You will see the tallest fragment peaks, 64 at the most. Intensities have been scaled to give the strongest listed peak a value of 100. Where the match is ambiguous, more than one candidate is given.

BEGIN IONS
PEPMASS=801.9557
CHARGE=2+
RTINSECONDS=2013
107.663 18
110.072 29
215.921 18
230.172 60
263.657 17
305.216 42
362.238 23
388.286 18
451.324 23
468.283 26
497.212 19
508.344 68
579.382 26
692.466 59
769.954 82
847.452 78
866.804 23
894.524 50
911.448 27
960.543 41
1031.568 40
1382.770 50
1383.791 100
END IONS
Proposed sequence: (+304.21)-GM(+15.99)SISDLAGK(+304.21) (prob. 99%)
Mods: a TMTpro tag on the N-terminus, oxidation on M2 and a TMTpro tag on K10
Share of listed intensity explained: 60%
Bond coverage: 6 of 9
From protein: MICOS complex subunit Mic60 (Immt, Q8CAQ8)
Position in protein: 385-394
Protein's organism: Mus musculus
Marked peaks:
precursor-64^2+ 769.954
b6-64 847.452
y2 508.344
y4 692.466
y6 894.524
whole tag 305.216
b7-64 960.543
b8-64 1031.568
b6 911.448
y3 579.382
y1 451.324
b1 362.238

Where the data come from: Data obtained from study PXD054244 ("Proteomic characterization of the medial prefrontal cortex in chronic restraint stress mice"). The biological source of the sample is Mus musculus. Recorded for this sample: material: medial prefrontal cortex. Proteolytic enzyme: trypsin. Spectra from Orbitrap Fusion Lumos.